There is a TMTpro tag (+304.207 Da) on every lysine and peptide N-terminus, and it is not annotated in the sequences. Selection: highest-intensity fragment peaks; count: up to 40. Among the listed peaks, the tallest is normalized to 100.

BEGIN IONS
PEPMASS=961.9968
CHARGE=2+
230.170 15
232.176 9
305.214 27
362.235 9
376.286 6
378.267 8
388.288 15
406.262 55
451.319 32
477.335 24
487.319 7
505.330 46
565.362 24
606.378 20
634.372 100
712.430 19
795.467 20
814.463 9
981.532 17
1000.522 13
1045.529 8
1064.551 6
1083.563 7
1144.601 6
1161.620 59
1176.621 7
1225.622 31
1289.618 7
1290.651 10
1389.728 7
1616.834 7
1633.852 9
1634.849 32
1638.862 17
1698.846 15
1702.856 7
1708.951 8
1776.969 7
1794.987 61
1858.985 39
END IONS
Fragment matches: 451.319: y1, 565.362: y2, 712.430: y3, 1045.529: y6, 1289.618: y8, 406.262: b1, 505.330: b2, 634.372: b3, 795.467: y4-64, 981.532: y6-64, 1225.622: y8-64, 487.319: b2-18, 814.463: b5-64, 1000.522: b7-64, 378.267: a1, 477.335: a2, 606.378: a3, 305.214: intact tag
First choice: TVEPM(+15.99)GEM(+15.99)FNK
Probability: 0.99
Mods: oxidation on M5 and oxidation on M8; Calculated monoisotopic mass: 1921.9775 Da; Error: +0.8 ppm; Explained intensity: 57%; Bonds covered: 7 of 10; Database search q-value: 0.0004; Species: Mus musculus

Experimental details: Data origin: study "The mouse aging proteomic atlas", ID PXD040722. This one is from Mus musculus. Conditions of this sample: strain: C57BL/6J; genotype: wild type; mixed in run: ages 6, 15, 24 and 30 months. The digest was prepared with trypsin. Which instrument? Orbitrap Fusion Lumos.